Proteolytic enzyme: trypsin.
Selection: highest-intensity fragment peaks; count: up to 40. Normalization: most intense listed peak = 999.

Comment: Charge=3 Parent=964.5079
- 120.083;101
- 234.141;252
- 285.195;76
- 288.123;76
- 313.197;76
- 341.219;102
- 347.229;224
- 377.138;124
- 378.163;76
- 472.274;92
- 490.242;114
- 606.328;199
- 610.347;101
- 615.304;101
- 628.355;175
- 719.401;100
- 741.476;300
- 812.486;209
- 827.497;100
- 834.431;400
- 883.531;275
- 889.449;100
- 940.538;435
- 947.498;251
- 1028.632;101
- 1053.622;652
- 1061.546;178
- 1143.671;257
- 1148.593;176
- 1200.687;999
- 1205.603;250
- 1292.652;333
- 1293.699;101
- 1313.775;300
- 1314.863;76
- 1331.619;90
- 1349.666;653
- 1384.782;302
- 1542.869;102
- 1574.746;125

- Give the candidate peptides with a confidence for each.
  KLVSEAIAAGIFNDLGSGSNIDLC(+57.02)VISK
Estimated confidence: confident

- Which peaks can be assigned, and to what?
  {"120.083": "immonium F", "234.141": "y2", "347.229": "y3", "606.328": "y5", "610.347": "b6-H2O", "628.355": "b6", "719.401": "y6", "812.486": "b8", "834.431": "y7", "883.531": "b9", "940.538": "b10", "947.498": "y8", "1053.622": "b11", "1061.546": "y9", "1148.593": "y10", "1200.687": "b12", "1205.603": "y11", "1292.652": "y12", "1349.666": "y13", "1542.869": "b15"}

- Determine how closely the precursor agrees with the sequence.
  By calculation the m/z is 964.5109, which means an error of -3.2 ppm.

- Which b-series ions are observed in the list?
  b6, b8, b9, b10, b11, b12 and b15.